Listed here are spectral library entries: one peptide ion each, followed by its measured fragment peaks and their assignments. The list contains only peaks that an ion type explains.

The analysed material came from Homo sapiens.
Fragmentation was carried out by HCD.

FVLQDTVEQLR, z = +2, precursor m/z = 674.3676
101.07 13 imm(Q); 102.06 10 imm(E); 120.08 91 imm(F); 175.12 24 y1
216.10 8 int(QD-28); 219.15 100 a2; 242.15 19 int(LQ); 244.09 7 int(QD)
247.14 65 b2; 288.20 7 y2; 345.14 6 int(QDT); 357.18 9 int(LQD)
360.23 6 b3; 416.26 14 y3; 485.75 11 y8-18(2+); 545.30 25 y4
644.37 17 y5; 745.42 38 y6; 842.44 6 y7-18; 860.45 74 y7
971.48 17 y8-17; 988.51 42 y8; 1101.59 48 y9
P(correct): 0.99